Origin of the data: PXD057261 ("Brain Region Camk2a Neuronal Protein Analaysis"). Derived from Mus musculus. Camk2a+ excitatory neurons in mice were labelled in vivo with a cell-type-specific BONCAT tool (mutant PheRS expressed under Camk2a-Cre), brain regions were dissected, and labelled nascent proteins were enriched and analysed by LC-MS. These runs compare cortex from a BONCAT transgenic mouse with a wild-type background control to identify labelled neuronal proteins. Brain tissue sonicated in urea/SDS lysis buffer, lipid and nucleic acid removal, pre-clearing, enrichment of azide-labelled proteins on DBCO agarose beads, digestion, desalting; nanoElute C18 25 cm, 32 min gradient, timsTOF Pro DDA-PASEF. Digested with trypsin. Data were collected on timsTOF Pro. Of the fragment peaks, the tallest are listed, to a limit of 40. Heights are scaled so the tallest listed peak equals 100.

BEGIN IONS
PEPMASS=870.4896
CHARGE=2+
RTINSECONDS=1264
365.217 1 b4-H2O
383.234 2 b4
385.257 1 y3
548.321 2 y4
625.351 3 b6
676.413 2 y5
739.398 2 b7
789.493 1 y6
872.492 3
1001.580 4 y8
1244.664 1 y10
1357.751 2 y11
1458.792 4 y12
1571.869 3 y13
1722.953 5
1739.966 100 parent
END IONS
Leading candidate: PAITLENPDIKYPLR
Confidence in the match: confident
Monoisotopic mass: 1738.9618 Da
Share of listed intensity explained: 94%
Cleavages seen: 10 of 14
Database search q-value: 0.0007
Measured neutral mass: 1738.965 Da
Peptide ends: one end was not made by the enzyme
Residues whose order the peaks leave open: P1-A2, P8-D9, P13-R15